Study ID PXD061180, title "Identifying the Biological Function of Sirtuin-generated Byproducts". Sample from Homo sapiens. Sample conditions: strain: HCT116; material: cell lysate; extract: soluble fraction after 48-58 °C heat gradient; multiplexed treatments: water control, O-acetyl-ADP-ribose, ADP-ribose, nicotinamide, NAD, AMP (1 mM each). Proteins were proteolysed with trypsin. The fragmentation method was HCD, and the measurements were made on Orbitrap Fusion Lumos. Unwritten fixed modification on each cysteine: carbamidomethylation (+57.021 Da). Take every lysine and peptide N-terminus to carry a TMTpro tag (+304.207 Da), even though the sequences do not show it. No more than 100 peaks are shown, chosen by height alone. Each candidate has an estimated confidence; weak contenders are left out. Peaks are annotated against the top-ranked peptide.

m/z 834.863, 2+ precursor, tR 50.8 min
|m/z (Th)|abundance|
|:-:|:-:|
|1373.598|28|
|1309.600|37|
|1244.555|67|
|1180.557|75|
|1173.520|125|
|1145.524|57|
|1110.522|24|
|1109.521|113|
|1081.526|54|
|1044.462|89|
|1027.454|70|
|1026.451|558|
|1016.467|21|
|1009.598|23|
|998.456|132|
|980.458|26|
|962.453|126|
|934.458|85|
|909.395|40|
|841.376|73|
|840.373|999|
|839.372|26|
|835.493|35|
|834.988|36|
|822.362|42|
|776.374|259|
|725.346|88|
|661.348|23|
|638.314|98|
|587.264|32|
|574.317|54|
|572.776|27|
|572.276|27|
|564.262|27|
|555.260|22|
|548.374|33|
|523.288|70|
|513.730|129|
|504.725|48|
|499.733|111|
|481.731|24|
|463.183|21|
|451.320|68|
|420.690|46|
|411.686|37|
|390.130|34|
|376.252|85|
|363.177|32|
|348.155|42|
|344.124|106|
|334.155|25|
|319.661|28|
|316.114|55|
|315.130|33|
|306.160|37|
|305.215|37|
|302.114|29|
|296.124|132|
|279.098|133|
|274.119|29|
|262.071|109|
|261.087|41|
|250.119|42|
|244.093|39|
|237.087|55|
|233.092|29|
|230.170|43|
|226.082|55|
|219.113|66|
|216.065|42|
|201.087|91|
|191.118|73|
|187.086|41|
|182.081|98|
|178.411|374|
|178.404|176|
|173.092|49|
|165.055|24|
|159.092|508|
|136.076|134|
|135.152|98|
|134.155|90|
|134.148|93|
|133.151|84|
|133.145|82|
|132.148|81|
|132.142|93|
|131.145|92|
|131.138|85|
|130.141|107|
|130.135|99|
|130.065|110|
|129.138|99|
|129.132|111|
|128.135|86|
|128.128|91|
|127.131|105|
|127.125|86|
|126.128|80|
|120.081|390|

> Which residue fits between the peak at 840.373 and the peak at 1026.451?
A residue mass of 186.079, that of tryptophan (W), matches the observed gap of 186.078.

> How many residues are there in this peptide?
11 residues long.

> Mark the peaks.
120.081: Imm-F
126.128: tag reporter
127.125: tag reporter
127.131: tag reporter
128.128: tag reporter
128.135: tag reporter
129.132: tag reporter
129.138: tag reporter
130.135: tag reporter
130.141: tag reporter
131.138: tag reporter
131.145: tag reporter
132.142: tag reporter
132.148: tag reporter
133.145: tag reporter
133.151: tag reporter
134.148: tag reporter
134.155: tag reporter
135.152: tag reporter
136.076: Imm-Y
159.092: Imm-W
173.092: int AE-CO
182.081: y1
191.118: int FA-CO
201.087: int AE
219.113: int FA
226.082: int EN-H2O
244.093: int EN
274.119: int DW-CO
279.098: y2-NH3
296.124: y2
302.114: int DW
305.215: intact tag
306.160: int WF-CO
315.130: int AEN
334.155: int WF
348.155: int FAE
376.252: b1
523.288: b2
574.317: b3-CH4SO
638.314: b3
661.348: b4-CH4SO
725.346: b4
776.374: b5-CH4SO
822.362: b5-H2O
840.373: b5
841.376: b5 13C
962.453: b6-CH4SO
998.456: a6
1026.451: b6
1027.454: b6 13C
1109.521: b7-CH4SO
1110.522: b7-CH4SO 13C
1145.524: a7
1173.520: b7
1180.557: b8-CH4SO
1244.555: b8
1309.600: b9-CH4SO
1373.598: b9

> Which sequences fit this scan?
AM[Oxidation]DSDWFAENY
Probability: 0.99